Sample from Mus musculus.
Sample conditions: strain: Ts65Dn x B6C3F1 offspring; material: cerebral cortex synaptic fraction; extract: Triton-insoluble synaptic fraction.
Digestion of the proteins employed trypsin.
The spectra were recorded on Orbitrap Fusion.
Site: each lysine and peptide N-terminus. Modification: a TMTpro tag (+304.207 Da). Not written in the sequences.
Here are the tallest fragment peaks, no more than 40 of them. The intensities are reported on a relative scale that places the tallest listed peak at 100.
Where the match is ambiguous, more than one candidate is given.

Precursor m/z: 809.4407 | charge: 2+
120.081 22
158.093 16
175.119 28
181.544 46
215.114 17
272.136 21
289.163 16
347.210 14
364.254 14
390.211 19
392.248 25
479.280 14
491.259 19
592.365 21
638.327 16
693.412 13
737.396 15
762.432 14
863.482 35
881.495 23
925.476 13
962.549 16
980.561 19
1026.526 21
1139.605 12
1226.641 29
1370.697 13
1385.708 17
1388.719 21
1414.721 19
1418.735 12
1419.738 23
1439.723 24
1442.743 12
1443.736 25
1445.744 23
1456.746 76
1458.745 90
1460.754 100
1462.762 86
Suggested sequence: SSLTSTVFTTGGR
Probability correct: 0.99
Molecular formula: C63[13C]7H117N17[15N]2O24; Theoretical neutral mass: 1616.8694 Da; Bond coverage: 10 of 12; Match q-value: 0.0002; Neutral mass: 1616.867 Da; Stretches of unproven order: S5-T6
Identified fragments: 120.081 imm F, 158.093 y1-NH3, 175.119 y1, 215.114 y2-NH3, 272.136 y3-NH3, 289.163 y3, 364.254 a1, 390.211 y4, 392.248 b1, 479.280 b2, 491.259 y5, 592.365 b3, 638.327 y6, 693.412 b4, 737.396 y7, 762.432 b5-H2O, 863.482 b6-H2O, 881.495 b6, 925.476 y9, 962.549 b7-H2O, 980.561 b7, 1026.526 y10, 1139.605 y11, 1226.641 y12